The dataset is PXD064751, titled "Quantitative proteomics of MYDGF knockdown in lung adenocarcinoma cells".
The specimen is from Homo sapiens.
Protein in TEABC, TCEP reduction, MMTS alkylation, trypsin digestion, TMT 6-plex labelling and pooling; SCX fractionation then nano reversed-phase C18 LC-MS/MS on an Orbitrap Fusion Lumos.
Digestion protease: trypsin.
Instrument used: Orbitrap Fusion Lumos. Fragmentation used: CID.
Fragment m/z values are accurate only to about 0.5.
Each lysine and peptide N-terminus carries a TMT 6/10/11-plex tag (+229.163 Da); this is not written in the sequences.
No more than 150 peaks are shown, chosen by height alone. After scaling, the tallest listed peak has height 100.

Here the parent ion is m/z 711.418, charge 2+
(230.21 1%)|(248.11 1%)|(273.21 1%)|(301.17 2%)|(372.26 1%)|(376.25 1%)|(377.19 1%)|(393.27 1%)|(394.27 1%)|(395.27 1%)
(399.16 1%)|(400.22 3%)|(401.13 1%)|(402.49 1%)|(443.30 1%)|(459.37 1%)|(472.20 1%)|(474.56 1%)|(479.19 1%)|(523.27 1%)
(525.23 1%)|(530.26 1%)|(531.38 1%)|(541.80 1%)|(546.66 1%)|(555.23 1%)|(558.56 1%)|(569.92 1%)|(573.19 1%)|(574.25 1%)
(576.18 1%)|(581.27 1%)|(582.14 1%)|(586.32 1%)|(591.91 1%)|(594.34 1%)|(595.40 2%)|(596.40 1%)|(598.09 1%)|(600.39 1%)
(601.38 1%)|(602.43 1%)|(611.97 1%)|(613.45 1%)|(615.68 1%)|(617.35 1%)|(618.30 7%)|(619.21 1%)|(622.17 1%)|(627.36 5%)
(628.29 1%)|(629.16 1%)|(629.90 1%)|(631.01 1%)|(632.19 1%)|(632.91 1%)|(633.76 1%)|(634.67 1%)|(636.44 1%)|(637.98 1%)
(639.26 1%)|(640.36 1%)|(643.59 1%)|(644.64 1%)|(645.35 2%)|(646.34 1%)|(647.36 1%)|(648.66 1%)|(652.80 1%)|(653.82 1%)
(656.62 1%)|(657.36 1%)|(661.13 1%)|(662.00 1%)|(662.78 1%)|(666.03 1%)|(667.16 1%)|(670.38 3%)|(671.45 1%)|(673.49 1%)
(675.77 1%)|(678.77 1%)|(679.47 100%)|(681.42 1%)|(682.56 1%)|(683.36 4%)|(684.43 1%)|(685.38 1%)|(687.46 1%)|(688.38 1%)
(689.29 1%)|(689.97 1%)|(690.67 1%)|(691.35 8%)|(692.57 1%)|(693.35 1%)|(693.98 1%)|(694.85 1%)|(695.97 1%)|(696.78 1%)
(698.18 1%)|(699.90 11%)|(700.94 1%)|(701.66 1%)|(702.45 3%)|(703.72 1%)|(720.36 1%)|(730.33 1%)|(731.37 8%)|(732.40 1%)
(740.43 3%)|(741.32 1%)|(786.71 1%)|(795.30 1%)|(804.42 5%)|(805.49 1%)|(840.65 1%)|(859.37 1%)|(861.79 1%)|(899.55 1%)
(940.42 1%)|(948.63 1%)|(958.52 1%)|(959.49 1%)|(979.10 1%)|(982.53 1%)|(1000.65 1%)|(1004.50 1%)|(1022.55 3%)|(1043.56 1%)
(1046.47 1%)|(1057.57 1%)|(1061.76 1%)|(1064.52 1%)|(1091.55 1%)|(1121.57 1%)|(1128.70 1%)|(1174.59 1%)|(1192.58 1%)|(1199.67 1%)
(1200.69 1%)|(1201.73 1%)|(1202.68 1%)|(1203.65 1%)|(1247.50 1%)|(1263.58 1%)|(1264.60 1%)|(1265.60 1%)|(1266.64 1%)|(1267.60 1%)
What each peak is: 691.35 y4 | 804.42 y5 | 1022.55 y6 | 301.17 b1 | 400.22 b2 | 618.30 b3 | 731.37 b4 | 702.45 prec-H2O++ | 401.13 b2 13C | 619.21 b3 13C | 732.40 b4 13C | 805.49 y5 13C
Peptide: AVW[Dioxidation]LPAM[Oxidation]K
Confidence: 0.85
Calculated monoisotopic mass: 1420.8154 Da
Explained intensity: 18%
Cleavages seen: 4 of 7
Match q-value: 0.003
Protein match: AP-1 complex subunit beta-1 (AP1B1, Q10567)
Neutral mass: 1420.821 Da
Order taken from the database: P5-K8